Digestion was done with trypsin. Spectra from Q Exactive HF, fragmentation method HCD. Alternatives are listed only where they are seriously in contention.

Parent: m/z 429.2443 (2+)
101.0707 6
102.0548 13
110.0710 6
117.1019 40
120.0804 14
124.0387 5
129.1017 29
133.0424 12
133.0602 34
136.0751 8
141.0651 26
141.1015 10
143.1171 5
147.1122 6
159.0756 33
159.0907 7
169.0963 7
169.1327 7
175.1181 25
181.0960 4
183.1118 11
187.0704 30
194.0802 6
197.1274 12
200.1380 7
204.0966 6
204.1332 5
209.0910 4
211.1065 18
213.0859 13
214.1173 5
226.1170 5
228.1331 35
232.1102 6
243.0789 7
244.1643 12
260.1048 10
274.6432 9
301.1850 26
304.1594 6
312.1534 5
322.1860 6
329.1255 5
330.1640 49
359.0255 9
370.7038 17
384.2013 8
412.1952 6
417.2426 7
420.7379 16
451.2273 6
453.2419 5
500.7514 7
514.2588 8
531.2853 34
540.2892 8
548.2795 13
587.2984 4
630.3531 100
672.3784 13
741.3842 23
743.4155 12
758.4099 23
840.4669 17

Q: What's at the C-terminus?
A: The residue is arginine (R).

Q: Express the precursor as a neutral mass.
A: The expression (m/z − 1.00728) × 2 evaluates to 856.474 Da.

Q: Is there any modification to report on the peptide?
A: No, none.

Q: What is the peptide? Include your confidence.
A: VQVNLER
Estimated confidence: secure
Other candidates: -

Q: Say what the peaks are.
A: {"175.1181": "y1+", "304.1594": "y2+", "417.2426": "y3+", "531.2853": "y4+", "630.3531": "y5+", "758.4099": "y6+", "228.1331": "b2+", "514.2588": "y4-NH3+", "741.3842": "y6-NH3+", "370.7038": "y6-H2O++", "211.1065": "b2-NH3+", "200.1380": "a2+", "101.0707": "immonium Q", "102.0548": "immonium E"}

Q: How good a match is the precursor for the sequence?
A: Since the calculated m/z is 429.2456, the error works out to -3.1 ppm.

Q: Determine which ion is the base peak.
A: Ion: y5+. m/z: 630.3531. Corresponds to the last 5 residues (VNLER), charge 1+.

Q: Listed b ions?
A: b2.

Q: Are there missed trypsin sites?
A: No missed cleavages.